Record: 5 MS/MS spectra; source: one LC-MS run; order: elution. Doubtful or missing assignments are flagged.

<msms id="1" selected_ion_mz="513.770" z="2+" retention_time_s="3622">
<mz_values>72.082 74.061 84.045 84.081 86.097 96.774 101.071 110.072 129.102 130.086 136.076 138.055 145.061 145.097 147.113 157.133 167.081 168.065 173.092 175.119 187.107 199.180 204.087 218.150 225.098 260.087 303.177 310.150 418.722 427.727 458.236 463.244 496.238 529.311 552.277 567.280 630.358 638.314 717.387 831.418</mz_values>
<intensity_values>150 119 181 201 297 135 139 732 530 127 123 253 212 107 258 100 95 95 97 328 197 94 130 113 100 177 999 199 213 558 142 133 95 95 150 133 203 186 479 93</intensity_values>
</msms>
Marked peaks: none
Sequence: no reliable match

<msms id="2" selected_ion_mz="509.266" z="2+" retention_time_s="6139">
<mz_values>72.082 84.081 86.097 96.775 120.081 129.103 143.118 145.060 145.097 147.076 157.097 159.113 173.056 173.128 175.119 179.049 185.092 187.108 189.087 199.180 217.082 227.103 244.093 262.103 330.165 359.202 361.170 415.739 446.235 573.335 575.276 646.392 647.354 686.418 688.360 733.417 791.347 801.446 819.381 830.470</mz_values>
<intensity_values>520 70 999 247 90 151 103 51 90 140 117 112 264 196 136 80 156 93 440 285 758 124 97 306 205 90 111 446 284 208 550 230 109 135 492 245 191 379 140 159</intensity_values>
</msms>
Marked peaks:
  175.119 y1+
  575.276 y5+
  688.360 y6+
  801.446 y7+
  217.082 b2+
  330.165 b3+
  189.087 a2+
  86.097 imm. L/I
Sequence: ESLIAEAER
Confidence in the match: 0.50
Alternatives: other (0.50)

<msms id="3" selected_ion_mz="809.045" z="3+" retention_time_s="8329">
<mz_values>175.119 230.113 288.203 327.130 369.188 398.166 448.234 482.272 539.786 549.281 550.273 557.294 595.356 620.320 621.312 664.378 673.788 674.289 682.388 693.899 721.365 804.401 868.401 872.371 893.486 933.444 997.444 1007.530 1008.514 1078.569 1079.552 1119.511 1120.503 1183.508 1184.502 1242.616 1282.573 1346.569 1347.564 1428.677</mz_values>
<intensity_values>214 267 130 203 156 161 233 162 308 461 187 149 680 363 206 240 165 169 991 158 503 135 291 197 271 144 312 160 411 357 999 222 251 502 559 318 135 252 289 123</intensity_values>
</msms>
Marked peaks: none
Sequence: no confident match

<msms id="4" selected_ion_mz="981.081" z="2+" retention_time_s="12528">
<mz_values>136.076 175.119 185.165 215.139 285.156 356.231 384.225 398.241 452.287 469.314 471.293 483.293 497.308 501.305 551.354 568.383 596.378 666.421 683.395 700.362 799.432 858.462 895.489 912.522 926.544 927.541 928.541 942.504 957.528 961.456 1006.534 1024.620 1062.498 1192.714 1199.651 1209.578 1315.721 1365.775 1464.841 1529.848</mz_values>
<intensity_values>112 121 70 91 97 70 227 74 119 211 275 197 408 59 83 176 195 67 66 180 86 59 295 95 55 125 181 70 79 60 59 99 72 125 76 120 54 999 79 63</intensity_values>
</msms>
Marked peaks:
  471.293 y5+
  700.362 y8+
  799.432 y9+
  912.522 y10+
  1365.775 y15+
  683.395 y15++
  1464.841 y16+
  384.225 b5+
  497.308 b6+
  596.378 b7+
  356.231 y4-H2O+
  895.489 y10-NH3+
  185.165 a2+
  469.314 a6+
  568.383 a7+
  285.156 internal-LGGG
Sequence: VLGGGLVPGSLVLVGGDPGIGK
Confidence in the match: 0.45
Alternatives: VLGGGIVPGSLVLVGGDPGIGK (0.45)
Leucine and isoleucine cannot be told apart here.

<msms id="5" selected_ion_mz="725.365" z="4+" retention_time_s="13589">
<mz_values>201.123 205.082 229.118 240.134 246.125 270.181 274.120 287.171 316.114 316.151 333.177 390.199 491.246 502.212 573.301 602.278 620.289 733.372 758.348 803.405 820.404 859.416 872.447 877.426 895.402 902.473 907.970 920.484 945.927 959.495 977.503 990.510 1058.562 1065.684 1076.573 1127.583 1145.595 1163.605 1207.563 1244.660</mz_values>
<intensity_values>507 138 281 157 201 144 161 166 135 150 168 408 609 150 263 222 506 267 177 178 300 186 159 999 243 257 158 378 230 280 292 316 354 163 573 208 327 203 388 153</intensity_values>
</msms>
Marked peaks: none
Sequence: unassigned

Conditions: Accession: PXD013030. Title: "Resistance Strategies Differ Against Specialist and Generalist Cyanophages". Recorded for this sample: organism: Synechococcus; treatment: cyanophage infection. Proteins were digested with trypsin. The spectra come from Q Exactive, and fragmentation was by HCD.